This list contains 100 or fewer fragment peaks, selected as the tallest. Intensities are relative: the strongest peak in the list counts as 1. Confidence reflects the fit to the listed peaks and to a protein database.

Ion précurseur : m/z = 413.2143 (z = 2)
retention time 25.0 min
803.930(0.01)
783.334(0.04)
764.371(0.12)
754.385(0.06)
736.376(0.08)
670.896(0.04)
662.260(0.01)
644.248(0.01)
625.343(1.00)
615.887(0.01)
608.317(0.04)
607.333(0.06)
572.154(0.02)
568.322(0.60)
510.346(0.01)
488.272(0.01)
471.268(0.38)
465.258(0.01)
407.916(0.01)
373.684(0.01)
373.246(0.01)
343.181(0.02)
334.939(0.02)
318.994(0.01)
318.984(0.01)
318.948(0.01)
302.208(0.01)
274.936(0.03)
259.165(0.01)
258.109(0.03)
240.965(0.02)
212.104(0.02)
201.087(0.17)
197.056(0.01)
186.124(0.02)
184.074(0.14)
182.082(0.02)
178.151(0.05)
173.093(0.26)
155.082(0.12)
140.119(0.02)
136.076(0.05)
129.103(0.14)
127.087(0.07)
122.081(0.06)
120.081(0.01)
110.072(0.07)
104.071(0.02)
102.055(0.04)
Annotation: y(5) at 471.268; y(6) +P at 568.322; y(7) +G at 625.343; y(8) +E at 754.385; b(2) +AE at 201.087; b(3) +G at 258.109; b(8) at 736.376; y(7)-NH3 at 608.317; a(2) at 173.093; int(GP-CO) at 127.087; int(GP) at 155.082; int(GPG) at 212.104; imm E at 102.055
Peptide call: AEGPGPRAA (secure)
Modifications: none
Formula: C34H56N12O12
Precursor mass error: -0.0 ppm
Backbone bonds with an ion: 5 of 8
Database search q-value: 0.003

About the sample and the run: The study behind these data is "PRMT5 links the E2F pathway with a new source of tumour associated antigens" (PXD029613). This sample is of Homo sapiens origin. Sample details: strain: HCT116; material: colon cancer cells. The peptides were not produced by a protease digestion step. Instrument used: Orbitrap Fusion Lumos.